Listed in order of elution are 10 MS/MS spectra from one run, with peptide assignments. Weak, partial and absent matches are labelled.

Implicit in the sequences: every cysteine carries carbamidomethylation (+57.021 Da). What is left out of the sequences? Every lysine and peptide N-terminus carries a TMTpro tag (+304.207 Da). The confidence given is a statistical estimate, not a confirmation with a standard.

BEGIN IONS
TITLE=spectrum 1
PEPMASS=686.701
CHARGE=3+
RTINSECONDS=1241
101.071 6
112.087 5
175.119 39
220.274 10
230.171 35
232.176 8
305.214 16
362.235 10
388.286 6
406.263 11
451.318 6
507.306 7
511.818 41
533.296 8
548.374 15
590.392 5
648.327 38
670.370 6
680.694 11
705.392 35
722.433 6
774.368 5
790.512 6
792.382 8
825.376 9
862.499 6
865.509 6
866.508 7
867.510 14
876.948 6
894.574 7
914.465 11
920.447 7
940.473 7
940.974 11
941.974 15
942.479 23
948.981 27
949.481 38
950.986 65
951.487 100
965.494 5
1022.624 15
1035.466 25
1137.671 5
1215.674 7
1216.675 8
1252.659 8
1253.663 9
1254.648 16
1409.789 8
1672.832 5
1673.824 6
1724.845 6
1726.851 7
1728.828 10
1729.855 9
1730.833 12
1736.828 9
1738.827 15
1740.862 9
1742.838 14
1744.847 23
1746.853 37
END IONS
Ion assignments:
  175.119 y1
  894.574 y5
  1022.624 y6
  511.818 y6^2
  1137.671 y7
  1409.789 y10
  705.392 y10^2
  362.235 b1
  533.296 b3
  648.327 b4
  792.382 b6
  920.447 b7
  1035.466 b8
  941.974 b13^2
  590.392 y2-17
  790.512 y4-17
  774.368 b6-18
  680.694 parent-17^3
  101.071 imm(Q)
  112.087 imm(R-17)
  305.214 whole tag
  942.479 b13^2 isotope
ID: GGNDGSQDQSSLKR at M+1
Confidence: 99%
Mods: only the fixed ones
Measured neutral mass: 2057.081 Da (M+1 peak)

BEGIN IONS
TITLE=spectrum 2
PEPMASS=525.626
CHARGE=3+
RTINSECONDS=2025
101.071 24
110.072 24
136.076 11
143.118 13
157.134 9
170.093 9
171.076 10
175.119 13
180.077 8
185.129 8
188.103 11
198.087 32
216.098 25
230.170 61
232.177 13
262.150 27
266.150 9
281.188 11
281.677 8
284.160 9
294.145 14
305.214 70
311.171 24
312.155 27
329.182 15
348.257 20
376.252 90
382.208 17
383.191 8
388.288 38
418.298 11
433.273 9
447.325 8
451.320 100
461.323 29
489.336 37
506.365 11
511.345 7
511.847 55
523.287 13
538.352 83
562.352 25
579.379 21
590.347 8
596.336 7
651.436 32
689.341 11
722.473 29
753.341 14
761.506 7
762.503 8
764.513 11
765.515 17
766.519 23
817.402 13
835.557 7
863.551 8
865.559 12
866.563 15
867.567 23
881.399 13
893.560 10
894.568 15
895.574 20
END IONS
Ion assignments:
  451.320 y1
  579.379 y2
  376.252 b1
  523.287 b2
  753.341 b4
  881.399 b6
  562.352 y2-17
  281.677 y2-17^2
  689.341 b4-64
  817.402 b6-64
  348.257 a1
  101.071 imm(Q)
  305.214 whole tag
ID: AM[+15.9949]DDAGLQK at M+2
Confidence: 99%
Mods: oxidation on M2
Measured neutral mass: 1573.856 Da (M+2 peak)

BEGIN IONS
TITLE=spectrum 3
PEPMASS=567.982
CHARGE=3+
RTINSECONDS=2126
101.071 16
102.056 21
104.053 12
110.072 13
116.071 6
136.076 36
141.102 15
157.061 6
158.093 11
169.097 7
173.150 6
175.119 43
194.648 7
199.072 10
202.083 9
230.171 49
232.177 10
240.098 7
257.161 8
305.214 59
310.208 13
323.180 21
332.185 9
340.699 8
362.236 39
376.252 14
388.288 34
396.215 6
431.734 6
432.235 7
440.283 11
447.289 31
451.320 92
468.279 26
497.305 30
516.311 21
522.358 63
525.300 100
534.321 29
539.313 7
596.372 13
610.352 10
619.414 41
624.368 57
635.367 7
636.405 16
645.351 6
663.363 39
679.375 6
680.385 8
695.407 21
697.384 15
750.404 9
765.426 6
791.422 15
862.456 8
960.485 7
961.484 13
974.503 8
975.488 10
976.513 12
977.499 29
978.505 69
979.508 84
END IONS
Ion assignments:
  451.320 y1
  522.358 y2
  636.405 y3
  376.252 b1
  447.289 b2
  534.321 b3
  663.363 b4
  791.422 b5
  862.456 b6
  516.311 b3-18
  645.351 b4-18
  635.367 a4
  101.071 imm(Q)
  102.056 imm(E)
  104.053 imm(M)
  305.214 whole tag
ID: AASEQAAMNAK at M+2
Confidence: 99%
Mods: only the fixed ones
Measured neutral mass: 1700.924 Da (M+2 peak)

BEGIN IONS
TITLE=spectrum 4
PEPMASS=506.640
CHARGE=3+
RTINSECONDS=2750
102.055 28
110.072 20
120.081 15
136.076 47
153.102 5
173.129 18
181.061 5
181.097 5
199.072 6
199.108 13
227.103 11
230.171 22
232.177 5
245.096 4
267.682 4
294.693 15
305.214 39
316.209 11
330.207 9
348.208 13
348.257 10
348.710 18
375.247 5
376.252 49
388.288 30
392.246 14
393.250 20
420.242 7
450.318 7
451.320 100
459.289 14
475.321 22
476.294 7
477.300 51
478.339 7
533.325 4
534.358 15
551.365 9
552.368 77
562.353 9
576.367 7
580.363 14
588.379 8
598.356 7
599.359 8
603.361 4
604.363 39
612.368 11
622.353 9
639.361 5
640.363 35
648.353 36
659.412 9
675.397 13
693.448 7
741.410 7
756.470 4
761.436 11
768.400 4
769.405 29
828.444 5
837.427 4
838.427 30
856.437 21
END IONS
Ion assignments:
  451.320 y1
  588.379 y2
  294.693 y2^2
  659.412 y3
  756.470 y4
  420.242 b1
  533.325 b2
  648.353 b3
  761.436 b4
  392.246 a1
  110.072 imm(H)
  305.214 whole tag
ID: DLDLPAHK at M+1
Confidence: 99%
Mods: only the fixed ones
Measured neutral mass: 1516.898 Da (M+1 peak)

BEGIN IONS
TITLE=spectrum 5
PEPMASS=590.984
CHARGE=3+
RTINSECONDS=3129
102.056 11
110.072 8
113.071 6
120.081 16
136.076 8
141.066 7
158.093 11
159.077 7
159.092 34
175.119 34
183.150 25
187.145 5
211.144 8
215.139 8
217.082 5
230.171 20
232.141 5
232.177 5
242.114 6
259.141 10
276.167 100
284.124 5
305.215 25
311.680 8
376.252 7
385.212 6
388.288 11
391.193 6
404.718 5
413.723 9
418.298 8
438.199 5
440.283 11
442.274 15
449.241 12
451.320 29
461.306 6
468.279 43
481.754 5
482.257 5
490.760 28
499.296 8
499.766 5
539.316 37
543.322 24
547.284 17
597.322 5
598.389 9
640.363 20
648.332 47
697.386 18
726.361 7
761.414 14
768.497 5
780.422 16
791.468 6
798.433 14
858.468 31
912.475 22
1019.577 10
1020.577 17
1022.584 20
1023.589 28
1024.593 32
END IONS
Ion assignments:
  175.119 y1
  276.167 y2
  391.193 y3
  547.284 y5
  648.332 y6
  761.414 y7
  858.468 y8
  468.279 b1
  539.316 b2
  640.363 b3
  697.386 b4
  798.433 b5
  912.475 b6
  158.093 y1-17
  259.141 y2-17
  780.422 b5-18
  440.283 a1
  141.066 TG-18 internal
  159.077 TG internal
  183.150 PL-28 internal
  187.145 LT-28 internal
  211.144 PL internal
  215.139 LT internal
  217.082 DT internal
  136.076 imm(Y)
  305.215 whole tag
ID: YATGTNPLTGVDTR at M+1
Confidence: 99%
Mods: only the fixed ones
Measured neutral mass: 1769.930 Da (M+1 peak)

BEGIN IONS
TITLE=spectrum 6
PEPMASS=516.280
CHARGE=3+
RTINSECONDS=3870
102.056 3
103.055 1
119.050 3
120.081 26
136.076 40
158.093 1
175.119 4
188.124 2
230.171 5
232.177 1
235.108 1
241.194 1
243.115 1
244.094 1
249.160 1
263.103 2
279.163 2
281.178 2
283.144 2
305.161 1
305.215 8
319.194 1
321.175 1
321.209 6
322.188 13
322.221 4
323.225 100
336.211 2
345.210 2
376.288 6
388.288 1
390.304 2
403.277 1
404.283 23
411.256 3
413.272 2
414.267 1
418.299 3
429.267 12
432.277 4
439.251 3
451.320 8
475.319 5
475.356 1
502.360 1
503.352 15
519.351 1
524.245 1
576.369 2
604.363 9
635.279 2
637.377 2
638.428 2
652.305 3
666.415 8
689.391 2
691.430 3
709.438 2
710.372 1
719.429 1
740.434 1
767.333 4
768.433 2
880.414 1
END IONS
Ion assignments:
  175.119 y1
  322.188 y2
  524.245 y4
  652.305 y5
  767.333 y6
  880.414 y7
  404.283 b1
  503.352 b2
  666.415 b3
  158.093 y1-17
  305.161 y2-17
  635.279 y5-17
  376.288 a1
  475.356 a2
  235.108 DF-28 internal
  244.094 DQ internal
  263.103 DF internal
  120.081 imm(F)
  136.076 imm(Y)
  305.215 whole tag
ID: VVYIDQSDFR at M+1
Confidence: 99%
Mods: only the fixed ones
Taxon: Arabidopsis thaliana
Measured neutral mass: 1545.818 Da (M+1 peak)

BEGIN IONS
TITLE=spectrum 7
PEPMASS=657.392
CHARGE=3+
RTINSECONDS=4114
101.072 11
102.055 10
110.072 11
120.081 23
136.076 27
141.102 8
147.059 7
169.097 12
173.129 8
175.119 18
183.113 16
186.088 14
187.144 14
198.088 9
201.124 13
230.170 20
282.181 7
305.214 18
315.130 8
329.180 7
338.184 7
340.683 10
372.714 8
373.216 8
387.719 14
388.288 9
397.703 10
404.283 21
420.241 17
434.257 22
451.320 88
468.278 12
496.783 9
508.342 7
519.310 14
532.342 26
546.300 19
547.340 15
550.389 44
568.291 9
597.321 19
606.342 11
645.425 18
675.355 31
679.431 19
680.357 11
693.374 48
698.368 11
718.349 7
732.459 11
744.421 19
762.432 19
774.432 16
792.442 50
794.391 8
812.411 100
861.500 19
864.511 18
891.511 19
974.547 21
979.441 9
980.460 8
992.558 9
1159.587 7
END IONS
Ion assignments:
  451.320 y1
  550.389 y2
  679.431 y3
  864.511 y5
  420.241 b1
  519.310 b2
  606.342 b3
  693.374 b4
  792.442 b5
  891.511 b6
  992.558 b7
  774.432 b5-18
  974.547 b7-18
  315.130 GQE internal
  101.072 imm(Q)
  102.055 imm(E)
  305.214 whole tag
ID: DVSSVVTIGQEVK at M+1
Confidence: 99%
Mods: only the fixed ones
Measured neutral mass: 1969.154 Da (M+1 peak)

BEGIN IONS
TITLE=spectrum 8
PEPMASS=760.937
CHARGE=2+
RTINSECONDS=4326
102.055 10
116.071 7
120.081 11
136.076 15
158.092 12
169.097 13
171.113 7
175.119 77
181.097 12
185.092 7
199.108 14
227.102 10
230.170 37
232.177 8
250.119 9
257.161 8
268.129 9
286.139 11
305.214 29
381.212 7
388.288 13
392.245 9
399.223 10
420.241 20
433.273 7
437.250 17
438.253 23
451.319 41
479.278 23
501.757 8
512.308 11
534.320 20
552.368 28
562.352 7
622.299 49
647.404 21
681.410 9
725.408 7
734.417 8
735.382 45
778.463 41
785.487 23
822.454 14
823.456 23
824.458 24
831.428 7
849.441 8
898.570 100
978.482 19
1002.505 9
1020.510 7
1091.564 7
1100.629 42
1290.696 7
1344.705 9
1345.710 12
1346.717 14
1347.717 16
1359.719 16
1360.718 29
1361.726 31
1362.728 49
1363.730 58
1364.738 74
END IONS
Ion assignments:
  175.119 y1
  785.487 y7
  898.570 y8
  1100.629 y10
  420.241 b1
  622.299 b3
  735.382 b4
  1020.510 b7
  158.092 y1-17
  257.161 y2-17
  1002.505 b7-18
  392.245 a1
  479.278 a2
  268.129 PTS-18 internal
  286.139 PTS internal
  399.223 LPTS internal
  512.308 PTSLL internal
  305.214 whole tag
ID: DSDLPTSLLVR at M+1
Confidence: 99%
Mods: only the fixed ones
Measured neutral mass: 1519.859 Da (M+1 peak)

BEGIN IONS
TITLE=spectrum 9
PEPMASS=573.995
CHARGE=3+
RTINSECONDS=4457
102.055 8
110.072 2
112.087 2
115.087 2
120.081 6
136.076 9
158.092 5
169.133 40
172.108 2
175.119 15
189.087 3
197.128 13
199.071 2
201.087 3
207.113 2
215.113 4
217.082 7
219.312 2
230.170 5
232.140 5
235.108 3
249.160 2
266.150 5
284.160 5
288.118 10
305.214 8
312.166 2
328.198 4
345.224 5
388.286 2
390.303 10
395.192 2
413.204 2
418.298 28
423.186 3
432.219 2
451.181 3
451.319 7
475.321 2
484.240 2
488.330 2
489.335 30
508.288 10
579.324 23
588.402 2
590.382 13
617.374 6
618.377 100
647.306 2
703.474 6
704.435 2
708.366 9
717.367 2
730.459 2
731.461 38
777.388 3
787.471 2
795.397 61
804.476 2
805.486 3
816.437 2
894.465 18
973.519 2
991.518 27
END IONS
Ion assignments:
  175.119 y1
  432.219 y4
  266.150 y5^2
  418.298 b1
  489.335 b2
  588.402 b3
  804.476 b5
  158.092 y1-17
  390.303 a1
  102.055 imm(E)
  112.087 imm(R-17)
  305.214 whole tag
  805.486 b5 isotope
ID: IAVDTVVN[+0.9840]AVGAER at M+1
Confidence: 70%
Close rivals: IAVDTVVNAVGAER at M+2 (confidence 15%)
The extra dalton could be deamidation or an isotope peak.
Measured neutral mass: 1718.963 Da (M+1 peak)

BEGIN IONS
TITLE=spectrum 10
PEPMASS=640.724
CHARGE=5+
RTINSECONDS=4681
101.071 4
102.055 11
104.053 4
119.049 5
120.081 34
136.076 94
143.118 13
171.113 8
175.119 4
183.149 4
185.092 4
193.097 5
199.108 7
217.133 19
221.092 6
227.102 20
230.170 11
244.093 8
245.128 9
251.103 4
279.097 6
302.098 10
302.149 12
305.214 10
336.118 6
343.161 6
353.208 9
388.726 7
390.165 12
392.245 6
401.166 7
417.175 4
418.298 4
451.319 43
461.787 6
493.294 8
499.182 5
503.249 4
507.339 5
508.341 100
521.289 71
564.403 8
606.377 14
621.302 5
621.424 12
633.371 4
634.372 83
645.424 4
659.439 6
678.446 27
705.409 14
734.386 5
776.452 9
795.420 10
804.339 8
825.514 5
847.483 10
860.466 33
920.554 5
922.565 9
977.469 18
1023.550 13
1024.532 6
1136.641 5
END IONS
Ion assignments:
  451.319 y1
  508.341 y2
  621.424 y3
  678.446 y4
  825.514 y5
  922.565 y6
  461.787 y6^2
  392.245 b1
  521.289 b2
  634.372 b3
  860.466 b5
  493.294 a2
  606.377 a3
  143.118 VA-28 internal
  171.113 VA internal
  193.097 YG-28 internal
  199.108 PE-28 internal
  217.133 PF-28 internal
  221.092 YG internal
  227.102 PE internal
  244.093 AGD internal
  245.128 PF internal
  251.103 DY-28 internal
  279.097 DY internal
  302.098 N[+0.9840]GE internal
  302.149 PFG internal
  336.118 GDY internal
  343.161 VAGD internal
  390.165 PEY internal
  401.166 N[+0.9840]GEV internal
  417.175 DPFG internal
  499.182 DYGY internal
  503.249 IPEY internal
  102.055 imm(E)
  120.081 imm(F)
  136.076 imm(Y)
  305.214 whole tag
ID: SEIPEYLN[+0.9840]GEVAGDYGYDPFGLGK
Confidence: 90%
Mods: deamidation on N8
Measured neutral mass: 3198.584 Da

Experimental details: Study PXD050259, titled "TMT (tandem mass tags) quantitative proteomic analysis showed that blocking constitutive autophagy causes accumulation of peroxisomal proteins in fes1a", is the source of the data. Organism(s): Arabidopsis thaliana. Sample details: material: seedlings; medium: MS solid medium. The proteins had been digested by trypsin. Mass spectrometer: Q Exactive HF. Fragmentation method: HCD.